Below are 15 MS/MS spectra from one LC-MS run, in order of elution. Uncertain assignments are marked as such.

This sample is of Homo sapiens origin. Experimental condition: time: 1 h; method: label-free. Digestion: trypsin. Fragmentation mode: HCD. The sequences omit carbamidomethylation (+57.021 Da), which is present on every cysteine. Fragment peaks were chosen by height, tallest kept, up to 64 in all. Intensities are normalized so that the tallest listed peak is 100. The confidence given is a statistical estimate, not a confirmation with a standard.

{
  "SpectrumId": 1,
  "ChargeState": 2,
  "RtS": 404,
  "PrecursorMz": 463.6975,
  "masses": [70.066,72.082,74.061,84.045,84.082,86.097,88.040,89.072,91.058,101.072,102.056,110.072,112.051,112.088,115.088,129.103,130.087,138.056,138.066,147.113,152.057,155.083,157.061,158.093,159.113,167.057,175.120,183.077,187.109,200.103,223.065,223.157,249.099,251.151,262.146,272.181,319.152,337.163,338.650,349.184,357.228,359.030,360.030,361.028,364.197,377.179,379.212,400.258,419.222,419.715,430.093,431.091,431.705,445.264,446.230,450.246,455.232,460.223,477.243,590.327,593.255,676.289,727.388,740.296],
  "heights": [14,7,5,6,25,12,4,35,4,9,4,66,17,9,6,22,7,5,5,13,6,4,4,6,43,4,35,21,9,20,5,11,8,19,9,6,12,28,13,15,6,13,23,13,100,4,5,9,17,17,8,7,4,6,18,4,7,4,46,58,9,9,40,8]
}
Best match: SVM[Oxidation]ESSDR, 0.90
Chemical formula: C34H59N11O17S; Neutral mass: 925.380 Da; Stretches of unproven order: S1-V2, E4-S5, S6-D7
Ion assignments: y1 = 175.120, y3 = 377.179, y5 = 593.255, y6 = 740.296, b2 = 187.109, y1-NH3 = 158.093, y6-CH4SO = 676.289, a2 = 159.113, Imm-V = 72.082, Imm-E-H2O = 84.045, Imm-D = 88.040, Imm-E = 102.056, Imm-R-NH3 = 112.088
Further peaks fit a co-eluting peptide: AQHLQSSR, charge 2, m/z 463.74; its peaks: b2 = 200.103, b3 = 337.163, y3 = 349.184, b4 = 450.246, y4 = 477.243, y5 = 590.327, y6 = 727.388

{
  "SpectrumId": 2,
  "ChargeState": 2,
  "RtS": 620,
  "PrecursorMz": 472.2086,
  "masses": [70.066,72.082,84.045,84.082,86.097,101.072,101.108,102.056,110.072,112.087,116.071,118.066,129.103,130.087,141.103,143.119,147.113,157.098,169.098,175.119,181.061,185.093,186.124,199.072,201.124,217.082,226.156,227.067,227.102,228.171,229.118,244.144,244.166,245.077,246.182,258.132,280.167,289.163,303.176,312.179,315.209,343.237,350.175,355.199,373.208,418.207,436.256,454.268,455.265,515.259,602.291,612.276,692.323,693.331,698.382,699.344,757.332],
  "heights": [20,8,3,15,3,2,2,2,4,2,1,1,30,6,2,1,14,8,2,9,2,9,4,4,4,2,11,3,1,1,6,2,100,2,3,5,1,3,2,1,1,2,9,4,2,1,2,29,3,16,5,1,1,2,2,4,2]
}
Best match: EDPSPENR, 0.99
Chemical formula: C37H58N12O17; Neutral mass: 942.403 Da; Stretches of unproven order: E1-D2
Ion assignments: y1 = 175.119, y2 = 289.163, y3 = 418.207, y4 = 515.259, y4²⁺ = 258.132, y5 = 602.291, y6 = 699.344, y6²⁺ = 350.175, b2 = 245.077, b2-H2O = 227.067, a1 = 102.056, a2 = 217.082, Imm-P = 70.066, Imm-E-H2O = 84.045, Imm-R-NH3 = 112.087

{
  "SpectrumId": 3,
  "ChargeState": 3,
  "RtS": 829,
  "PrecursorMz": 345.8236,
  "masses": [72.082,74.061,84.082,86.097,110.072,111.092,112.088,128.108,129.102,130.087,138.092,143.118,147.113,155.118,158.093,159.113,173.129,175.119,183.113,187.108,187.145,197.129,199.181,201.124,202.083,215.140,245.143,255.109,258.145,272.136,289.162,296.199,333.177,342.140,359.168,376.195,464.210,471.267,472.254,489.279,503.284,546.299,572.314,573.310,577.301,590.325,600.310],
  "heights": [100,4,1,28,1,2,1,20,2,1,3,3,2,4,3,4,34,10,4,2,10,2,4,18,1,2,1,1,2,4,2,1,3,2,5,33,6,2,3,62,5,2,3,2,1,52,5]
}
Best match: GICEYHEK, 0.55
Neutral mass: 1034.449 Da
Ion assignments: y1 = 147.113, y1²⁺ = 74.061, y1-H2O = 129.102, y1-NH3 = 130.087, y2-H2O = 258.145, a2 = 143.118, Imm-K-NH3 = 84.082, Imm-L/I = 86.097, Imm-H = 110.072

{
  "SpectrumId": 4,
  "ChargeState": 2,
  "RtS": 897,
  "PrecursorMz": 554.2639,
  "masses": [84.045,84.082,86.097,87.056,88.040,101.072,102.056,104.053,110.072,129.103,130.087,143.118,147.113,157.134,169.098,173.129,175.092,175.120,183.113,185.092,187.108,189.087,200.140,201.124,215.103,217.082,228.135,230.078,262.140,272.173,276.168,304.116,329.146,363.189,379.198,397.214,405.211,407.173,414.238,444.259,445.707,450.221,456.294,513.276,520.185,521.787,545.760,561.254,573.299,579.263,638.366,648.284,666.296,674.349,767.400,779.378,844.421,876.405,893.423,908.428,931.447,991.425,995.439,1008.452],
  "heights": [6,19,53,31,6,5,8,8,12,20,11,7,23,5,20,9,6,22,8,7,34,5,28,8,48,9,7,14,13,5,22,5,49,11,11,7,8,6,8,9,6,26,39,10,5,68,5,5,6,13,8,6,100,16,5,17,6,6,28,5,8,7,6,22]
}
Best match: VDNISESTDK, 0.99
Chemical formula: C44H74N12O21; Neutral mass: 1106.513 Da; Stretches of unproven order: none
Ion assignments: y1 = 147.113, y2 = 262.140, y3 = 363.189, y4 = 450.221, y5 = 579.263, y6 = 666.296, y7 = 779.378, y8 = 893.423, y9 = 1008.452, b2 = 215.103, b3 = 329.146, y1-H2O = 129.103, y1-NH3 = 130.087, y5-H2O = 561.254, y6-H2O = 648.284, y8-NH3 = 876.405, y9-NH3 = 991.425, a2 = 187.108, int(IS-CO) = 173.129, int(IS-H2O) = 183.113, int(ST) = 189.087, int(NI-CO) = 200.140, int(IS) = 201.124, int(SE) = 217.082, int(NI) = 228.135, int(DN) = 230.078, int(SES) = 304.116, Imm-E-H2O = 84.045, Imm-K-NH3 = 84.082, Imm-L/I = 86.097, Imm-N = 87.056, Imm-D = 88.040, Imm-E = 102.056

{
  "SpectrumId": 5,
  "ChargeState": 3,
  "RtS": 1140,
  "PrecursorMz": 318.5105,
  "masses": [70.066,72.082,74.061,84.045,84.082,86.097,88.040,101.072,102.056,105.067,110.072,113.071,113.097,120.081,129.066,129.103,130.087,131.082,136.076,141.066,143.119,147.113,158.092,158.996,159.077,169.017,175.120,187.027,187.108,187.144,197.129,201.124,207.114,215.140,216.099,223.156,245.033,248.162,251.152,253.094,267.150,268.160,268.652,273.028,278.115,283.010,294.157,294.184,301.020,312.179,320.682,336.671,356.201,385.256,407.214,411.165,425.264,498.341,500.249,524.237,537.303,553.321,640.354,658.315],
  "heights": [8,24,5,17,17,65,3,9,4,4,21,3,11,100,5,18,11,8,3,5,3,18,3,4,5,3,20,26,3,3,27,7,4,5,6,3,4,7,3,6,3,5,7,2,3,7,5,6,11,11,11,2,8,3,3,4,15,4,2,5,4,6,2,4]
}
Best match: ELASQIHR, 0.99
Chemical formula: C40H68N14O13; Neutral mass: 952.510 Da; Stretches of unproven order: E1-L2
Ion assignments: y1 = 175.120, y2 = 312.179, y3 = 425.264, y4 = 553.321, y5 = 640.354, y5²⁺ = 320.682, y6²⁺ = 356.201, y1-NH3 = 158.092, y4-NH3²⁺ = 268.652, a1 = 102.056, a2 = 215.140, Imm-E-H2O = 84.045, Imm-L/I = 86.097, Imm-Q = 101.072, Imm-H = 110.072

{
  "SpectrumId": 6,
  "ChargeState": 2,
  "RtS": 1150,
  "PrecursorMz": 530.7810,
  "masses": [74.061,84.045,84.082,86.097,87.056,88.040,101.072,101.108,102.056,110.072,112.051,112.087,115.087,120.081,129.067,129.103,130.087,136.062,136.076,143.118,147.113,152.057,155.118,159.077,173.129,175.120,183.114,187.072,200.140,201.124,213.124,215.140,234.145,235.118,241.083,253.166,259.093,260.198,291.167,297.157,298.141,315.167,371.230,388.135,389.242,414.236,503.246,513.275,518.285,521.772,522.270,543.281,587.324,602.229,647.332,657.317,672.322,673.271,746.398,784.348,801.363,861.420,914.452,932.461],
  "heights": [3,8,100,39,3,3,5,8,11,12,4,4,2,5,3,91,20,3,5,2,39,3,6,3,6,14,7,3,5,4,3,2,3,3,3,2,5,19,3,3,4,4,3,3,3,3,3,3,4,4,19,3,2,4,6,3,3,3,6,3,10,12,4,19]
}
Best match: KADVEEEIK, 0.99
Chemical formula: C45H77N11O18; Neutral mass: 1059.547 Da; Stretches of unproven order: none
Ion assignments: y1 = 147.113, y2 = 260.198, y3 = 389.242, y4 = 518.285, y5 = 647.332, y6 = 746.398, y7 = 861.420, y8 = 932.461, b2 = 200.140, b3 = 315.167, b4 = 414.236, b5 = 543.281, b6 = 672.322, b7 = 801.363, b8 = 914.452, y1-H2O = 129.103, y1-NH3 = 130.087, y3-H2O = 371.230, b2-NH3 = 183.114, b3-H2O = 297.157, b3-NH3 = 298.141, b7-NH3 = 784.348, a1 = 101.108, precursor-H2O²⁺ = 521.772, precursor-NH3²⁺ = 522.270, int(AD-CO) = 159.077, int(AD) = 187.072, int(EE-H2O) = 241.083, int(EE) = 259.093, int(EEE) = 388.135, Imm-E-H2O = 84.045, Imm-K-NH3 = 84.082, Imm-L/I = 86.097, Imm-D = 88.040, Imm-E = 102.056

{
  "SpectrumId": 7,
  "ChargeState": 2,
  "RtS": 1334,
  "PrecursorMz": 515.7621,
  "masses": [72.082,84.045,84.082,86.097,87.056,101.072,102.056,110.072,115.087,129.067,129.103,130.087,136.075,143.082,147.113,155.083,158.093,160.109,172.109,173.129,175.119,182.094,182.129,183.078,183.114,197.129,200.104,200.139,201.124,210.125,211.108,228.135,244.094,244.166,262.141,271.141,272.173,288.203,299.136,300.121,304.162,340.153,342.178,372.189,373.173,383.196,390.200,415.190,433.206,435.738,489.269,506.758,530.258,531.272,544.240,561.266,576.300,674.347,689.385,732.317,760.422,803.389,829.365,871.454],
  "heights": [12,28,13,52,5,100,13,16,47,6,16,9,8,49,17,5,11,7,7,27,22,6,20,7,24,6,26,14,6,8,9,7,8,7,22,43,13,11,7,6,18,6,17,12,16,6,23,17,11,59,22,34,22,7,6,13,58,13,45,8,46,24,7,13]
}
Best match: QVELQEER, 0.99
Chemical formula: C42H71N13O17; Neutral mass: 1029.510 Da; Stretches of unproven order: Q1-V2
Ion assignments: y1 = 175.119, y2 = 304.162, y3 = 433.206, y4 = 561.266, y5 = 674.347, y6 = 803.389, b2 = 228.135, y1-NH3 = 158.093, y3-H2O = 415.190, y4-NH3 = 544.240, b2-H2O = 210.125, b2-NH3 = 211.108, b3-NH3 = 340.153, a1 = 101.072, a2 = 200.139, precursor-H2O²⁺ = 506.758, Imm-V = 72.082, Imm-E-H2O = 84.045, Imm-L/I = 86.097, Imm-E = 102.056
Further peaks fit a co-eluting peptide: AAQALSVQDK, charge 2, m/z 515.78; its peaks: b2 = 143.082, y1 = 147.113, y2 = 262.141, b3 = 271.141, b4 = 342.178, y3 = 390.200, y4 = 489.269, y5 = 576.300, y6 = 689.385, y7 = 760.422

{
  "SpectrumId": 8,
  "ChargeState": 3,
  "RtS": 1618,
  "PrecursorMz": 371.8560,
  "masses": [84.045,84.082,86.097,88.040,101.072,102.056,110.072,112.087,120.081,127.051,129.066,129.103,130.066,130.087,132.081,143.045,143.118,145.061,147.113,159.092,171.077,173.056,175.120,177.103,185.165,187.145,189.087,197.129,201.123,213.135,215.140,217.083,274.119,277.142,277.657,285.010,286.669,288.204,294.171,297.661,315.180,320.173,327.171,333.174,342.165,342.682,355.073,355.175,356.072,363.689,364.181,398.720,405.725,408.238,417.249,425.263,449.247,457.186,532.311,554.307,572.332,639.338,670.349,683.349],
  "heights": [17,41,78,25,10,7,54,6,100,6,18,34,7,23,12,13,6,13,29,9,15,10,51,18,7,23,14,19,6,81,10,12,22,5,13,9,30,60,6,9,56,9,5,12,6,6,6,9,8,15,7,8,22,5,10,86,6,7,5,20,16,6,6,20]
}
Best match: TDTLEHELR, 0.99
Chemical formula: C46H76N14O18; Neutral mass: 1112.546 Da; Stretches of unproven order: T1-D2
Ion assignments: y1 = 175.120, y2 = 288.204, y3 = 417.249, y4 = 554.307, y4²⁺ = 277.657, y5 = 683.349, y6²⁺ = 398.720, y7²⁺ = 449.247, b2 = 217.083, y5-H2O²⁺ = 333.174, a2 = 189.087, Imm-E-H2O = 84.045, Imm-L/I = 86.097, Imm-D = 88.040, Imm-E = 102.056, Imm-H = 110.072, Imm-R-NH3 = 112.087

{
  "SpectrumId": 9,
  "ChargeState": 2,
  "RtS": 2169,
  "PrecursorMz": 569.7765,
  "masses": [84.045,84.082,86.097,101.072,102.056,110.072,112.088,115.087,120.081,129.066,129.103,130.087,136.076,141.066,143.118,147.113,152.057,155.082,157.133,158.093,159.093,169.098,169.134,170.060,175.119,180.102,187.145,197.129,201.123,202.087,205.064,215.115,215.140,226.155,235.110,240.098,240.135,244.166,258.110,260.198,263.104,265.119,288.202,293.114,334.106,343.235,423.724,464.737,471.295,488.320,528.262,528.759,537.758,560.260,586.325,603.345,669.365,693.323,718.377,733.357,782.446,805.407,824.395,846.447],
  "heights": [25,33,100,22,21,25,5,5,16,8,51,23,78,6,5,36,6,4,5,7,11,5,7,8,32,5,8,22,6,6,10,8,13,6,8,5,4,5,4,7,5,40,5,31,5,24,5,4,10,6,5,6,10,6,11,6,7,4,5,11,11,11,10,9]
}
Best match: YEIM[Oxidation]DGAPVK, 0.99
Chemical formula: C50H79N11O17S; Neutral mass: 1137.538 Da; Stretches of unproven order: Y1-E2, G6-A7, P8-V9
Ion assignments: y1 = 147.113, y3 = 343.235, y5 = 471.295, y6 = 586.325, y7 = 733.357, y8 = 846.447, y8²⁺ = 423.724, b2 = 293.114, y1-H2O = 129.103, y1-NH3 = 130.087, y8-CH4SO = 782.446, a2 = 265.119, int(GA-CO) = 101.072, int(GA) = 129.066, int(AP) = 169.098, int(PV-CO) = 169.134, int(PV) = 197.129, Imm-E-H2O = 84.045, Imm-K-NH3 = 84.082, Imm-L/I = 86.097, Imm-E = 102.056, Imm-Y = 136.076

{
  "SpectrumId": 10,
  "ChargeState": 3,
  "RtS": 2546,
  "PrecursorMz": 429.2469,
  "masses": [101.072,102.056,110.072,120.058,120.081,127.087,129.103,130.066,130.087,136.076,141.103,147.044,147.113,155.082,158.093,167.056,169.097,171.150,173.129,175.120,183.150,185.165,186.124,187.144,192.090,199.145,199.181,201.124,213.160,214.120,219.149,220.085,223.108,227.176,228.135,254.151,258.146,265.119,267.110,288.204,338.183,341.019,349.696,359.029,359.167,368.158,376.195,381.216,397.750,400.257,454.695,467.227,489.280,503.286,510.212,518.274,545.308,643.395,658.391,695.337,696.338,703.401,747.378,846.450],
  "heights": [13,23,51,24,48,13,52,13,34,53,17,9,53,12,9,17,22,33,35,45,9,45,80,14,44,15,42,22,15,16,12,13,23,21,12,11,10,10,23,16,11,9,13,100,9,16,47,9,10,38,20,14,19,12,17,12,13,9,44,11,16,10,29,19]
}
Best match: NVLLVTQHYAK, 0.99
Chemical formula: C59H96N16O16; Neutral mass: 1284.719 Da; Stretches of unproven order: N1-V2, T6-Q7, Y9-A10
Ion assignments: y1 = 147.113, y3 = 381.216, y4 = 518.274, y6 = 747.378, y7 = 846.450, b2 = 214.120, y1-H2O = 129.103, y1-NH3 = 130.087, y2-NH3 = 201.124, a2 = 186.124, Imm-Q = 101.072, Imm-H = 110.072, Imm-Y = 136.076

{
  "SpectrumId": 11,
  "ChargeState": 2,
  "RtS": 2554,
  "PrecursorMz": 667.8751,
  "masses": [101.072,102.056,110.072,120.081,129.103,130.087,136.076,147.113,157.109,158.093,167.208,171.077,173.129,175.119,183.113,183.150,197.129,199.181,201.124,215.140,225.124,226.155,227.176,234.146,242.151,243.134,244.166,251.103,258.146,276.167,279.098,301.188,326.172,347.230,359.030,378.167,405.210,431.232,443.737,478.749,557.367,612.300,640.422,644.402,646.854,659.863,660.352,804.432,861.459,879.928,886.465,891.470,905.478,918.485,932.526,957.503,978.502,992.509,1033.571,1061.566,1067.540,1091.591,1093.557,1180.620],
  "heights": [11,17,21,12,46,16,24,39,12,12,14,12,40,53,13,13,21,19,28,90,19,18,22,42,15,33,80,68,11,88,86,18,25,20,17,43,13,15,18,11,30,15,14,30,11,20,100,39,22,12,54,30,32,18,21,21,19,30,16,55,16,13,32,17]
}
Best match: LLLNHASDNIPK, 0.75; alternatively ILDVMYSRLPK, 0.15
The evidence is split between these peptides.
Neutral mass: 1333.736 Da
Ion assignments, assuming the first: y1 = 147.113, y2 = 244.166, b2 = 227.176, b9 = 978.502, b10 = 1091.591, y1-H2O = 129.103, y1-NH3 = 130.087, y2-H2O = 226.155, a2 = 199.181, Imm-H = 110.072
Further peaks fit a co-eluting peptide: RISGLIYEETR, charge 2, m/z 668.87; its peaks: y1 = 175.119, y2 = 276.167, y3 = 405.210, b8 = 932.526, b9 = 1061.566, y9 = 1067.540, y10 = 1180.620

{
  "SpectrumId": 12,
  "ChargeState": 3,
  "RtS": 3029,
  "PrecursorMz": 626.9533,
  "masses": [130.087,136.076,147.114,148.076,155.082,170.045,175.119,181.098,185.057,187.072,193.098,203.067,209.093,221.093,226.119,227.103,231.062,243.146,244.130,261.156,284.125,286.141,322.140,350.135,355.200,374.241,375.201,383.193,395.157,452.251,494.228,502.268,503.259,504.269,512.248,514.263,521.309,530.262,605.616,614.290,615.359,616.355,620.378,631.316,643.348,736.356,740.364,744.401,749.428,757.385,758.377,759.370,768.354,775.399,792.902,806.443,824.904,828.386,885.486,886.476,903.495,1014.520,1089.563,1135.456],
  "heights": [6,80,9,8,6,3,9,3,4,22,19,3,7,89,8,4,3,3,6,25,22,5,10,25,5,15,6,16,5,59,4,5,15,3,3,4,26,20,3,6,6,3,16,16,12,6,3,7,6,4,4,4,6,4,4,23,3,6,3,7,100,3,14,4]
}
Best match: DDIQRAECM[Oxidation]LQQAER, 0.90
Chemical formula: C73H123N25O29S2; Neutral mass: 1877.838 Da; Stretches of unproven order: Q4-E7, C8-M9, A13-E14
Ion assignments: y1 = 175.119, y3 = 375.201, y4 = 503.259, y5 = 631.316, y6 = 744.401, y12²⁺ = 768.354, y13²⁺ = 824.904, b2 = 231.062, b7 = 828.386, b9 = 1135.456, y5-NH3 = 614.290, y12-CH4SO²⁺ = 736.356, y13-CH4SO²⁺ = 792.902, a2 = 203.067
Further peaks fit a co-eluting peptide: YGEPGEVFINK, charge 2, m/z 626.81; its peaks: y1 = 147.114, b2 = 221.093, y2 = 261.156, b3 = 350.135, y3 = 374.241, y4 = 521.309, y5 = 620.378, y7 = 806.443, y8 = 903.495, y10 = 1089.563

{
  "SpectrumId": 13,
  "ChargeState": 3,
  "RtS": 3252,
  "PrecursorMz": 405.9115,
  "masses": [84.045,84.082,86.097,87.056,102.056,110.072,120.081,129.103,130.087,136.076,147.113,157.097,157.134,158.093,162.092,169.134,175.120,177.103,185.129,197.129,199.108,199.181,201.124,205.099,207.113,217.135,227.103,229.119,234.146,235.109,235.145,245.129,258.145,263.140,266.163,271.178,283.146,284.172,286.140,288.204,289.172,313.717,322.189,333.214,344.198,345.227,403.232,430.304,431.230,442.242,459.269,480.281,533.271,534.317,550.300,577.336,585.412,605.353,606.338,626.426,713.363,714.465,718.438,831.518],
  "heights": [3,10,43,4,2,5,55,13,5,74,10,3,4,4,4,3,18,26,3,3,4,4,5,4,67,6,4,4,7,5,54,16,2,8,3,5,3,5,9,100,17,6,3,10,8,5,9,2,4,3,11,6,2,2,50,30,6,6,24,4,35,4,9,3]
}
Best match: VGDLILAHLHK, 0.90
Chemical formula: C56H94N16O14; Neutral mass: 1214.713 Da; Stretches of unproven order: V1-G2, D3-L4, H8-L9
Ion assignments: y1 = 147.113, y2 = 284.172, y4 = 534.317, y5 = 605.353, y6 = 718.438, y7 = 831.518, b2 = 157.097, y1-NH3 = 130.087, y2-H2O = 266.163, b5-H2O = 480.281, a2 = 129.103, Imm-K-NH3 = 84.082, Imm-L/I = 86.097, Imm-H = 110.072

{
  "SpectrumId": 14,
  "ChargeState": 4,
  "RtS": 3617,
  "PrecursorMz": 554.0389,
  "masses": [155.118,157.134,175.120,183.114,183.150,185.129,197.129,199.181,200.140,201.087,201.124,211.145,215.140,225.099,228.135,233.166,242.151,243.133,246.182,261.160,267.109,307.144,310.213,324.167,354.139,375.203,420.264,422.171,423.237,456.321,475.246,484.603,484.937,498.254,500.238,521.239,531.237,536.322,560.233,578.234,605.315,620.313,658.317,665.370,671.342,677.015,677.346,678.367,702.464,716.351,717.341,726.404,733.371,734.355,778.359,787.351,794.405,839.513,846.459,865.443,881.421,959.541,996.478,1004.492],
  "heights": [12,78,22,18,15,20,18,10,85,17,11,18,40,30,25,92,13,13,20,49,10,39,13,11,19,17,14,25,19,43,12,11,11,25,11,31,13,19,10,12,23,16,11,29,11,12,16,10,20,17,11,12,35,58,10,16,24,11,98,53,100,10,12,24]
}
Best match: AISHEHSPSDLEAHFVPLVK, 0.90
Chemical formula: C100H153N27O30; Neutral mass: 2212.126 Da; Stretches of unproven order: A1-I2, S3-S7, P8-S9, L11-A13, F15-V16, P17-L18, V19-K20
Ion assignments: y2 = 246.182, y4 = 456.321, y6 = 702.464, y7 = 839.513, y7²⁺ = 420.264, y11³⁺ = 423.237, y13²⁺ = 726.404, y13³⁺ = 484.603, y18³⁺ = 677.015, b2 = 185.129, b10²⁺ = 531.237, a2 = 157.134, y13³⁺ isotope = 484.937, y18³⁺ isotope = 677.346

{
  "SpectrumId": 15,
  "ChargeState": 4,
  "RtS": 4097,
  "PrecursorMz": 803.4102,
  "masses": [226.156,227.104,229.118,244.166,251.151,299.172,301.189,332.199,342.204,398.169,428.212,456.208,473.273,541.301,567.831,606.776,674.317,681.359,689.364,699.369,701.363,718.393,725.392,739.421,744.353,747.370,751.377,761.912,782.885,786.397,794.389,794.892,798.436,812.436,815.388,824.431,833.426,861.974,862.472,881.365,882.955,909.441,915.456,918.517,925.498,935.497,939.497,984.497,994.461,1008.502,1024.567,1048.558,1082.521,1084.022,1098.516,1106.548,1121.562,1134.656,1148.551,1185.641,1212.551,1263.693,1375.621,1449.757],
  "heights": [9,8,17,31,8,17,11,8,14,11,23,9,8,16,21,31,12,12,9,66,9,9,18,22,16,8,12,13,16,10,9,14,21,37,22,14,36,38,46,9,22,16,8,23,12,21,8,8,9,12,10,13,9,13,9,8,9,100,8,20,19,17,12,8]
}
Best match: AFLM[Oxidation]QHAPANDYLVTSHIHLHVPEGATPK, 0.99
Chemical formula: C145H220N40O41S; Neutral mass: 3209.612 Da; Stretches of unproven order: A1-L3, M4-H6, P8-D11, H17-I18, H19-L20, P23-E24, G25-T27, P28-K29
Ion assignments: y2 = 244.166, y5 = 473.273, y7 = 699.369, y8 = 798.436, y9 = 935.497, y11 = 1185.641, y13²⁺ = 718.393, y14²⁺ = 761.912, y15²⁺ = 812.436, y16²⁺ = 861.974, y17²⁺ = 918.517, b3 = 332.199, b6 = 744.353, b7 = 815.388, b11 = 1212.551, b11²⁺ = 606.776, b12 = 1375.621, b14²⁺ = 794.389, y2-H2O = 226.156, y7-H2O = 681.359, b11-CH4SO = 1148.551, int(PAND) = 398.169, int(PEGAT) = 456.208, int(PANDYL) = 674.317, b14²⁺ isotope = 794.892, y16²⁺ isotope = 862.472